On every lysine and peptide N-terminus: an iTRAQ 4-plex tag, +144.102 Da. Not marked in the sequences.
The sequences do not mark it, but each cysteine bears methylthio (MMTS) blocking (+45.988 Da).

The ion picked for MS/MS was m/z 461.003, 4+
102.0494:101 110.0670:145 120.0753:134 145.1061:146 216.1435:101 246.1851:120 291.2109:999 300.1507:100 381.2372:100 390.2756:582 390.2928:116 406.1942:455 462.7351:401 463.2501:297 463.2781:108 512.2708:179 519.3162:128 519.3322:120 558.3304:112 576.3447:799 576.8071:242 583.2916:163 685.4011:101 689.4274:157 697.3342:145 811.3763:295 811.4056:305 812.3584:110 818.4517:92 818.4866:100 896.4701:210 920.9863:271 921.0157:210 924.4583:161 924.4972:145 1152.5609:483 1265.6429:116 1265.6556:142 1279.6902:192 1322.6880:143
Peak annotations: y1 291.2109, y2 390.2756, y3 519.3322, y4 576.3447, y5 689.4274, y6 818.4866, b2 381.2372, b4 583.2916, b5 697.3342, b6 811.3763, b6(2+) 406.1942, b7 924.4583, b7(2+) 462.7351, b8(2+) 512.2708, b9 1152.5609, b10 1265.6556, b11 1322.6880, y4-H2O 558.3304, a7 896.4701
What it could be:
1. VHSDNNLVELGEVK (prob. 99%)
Mods: only the fixed ones
Formula: C74[13C]6H133N21[15N]2O26
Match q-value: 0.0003
Order taken from the database: V1-H2, S3-D4

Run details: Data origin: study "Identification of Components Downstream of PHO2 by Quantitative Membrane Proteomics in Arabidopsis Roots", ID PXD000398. Material from Arabidopsis thaliana was analysed. The study searched for proteins downstream of the ubiquitin-conjugating enzyme PHO2 in Arabidopsis roots. It used iTRAQ-labelled quantitative membrane proteomics, comparing wild type and the pho2 mutant under two phosphate growth conditions, with SCX-fractionated replicate sets. Experimental condition: material: root; fraction: SCX fraction 48. Enzyme: trypsin. Measurements were performed with TripleTOF 5600 as the instrument.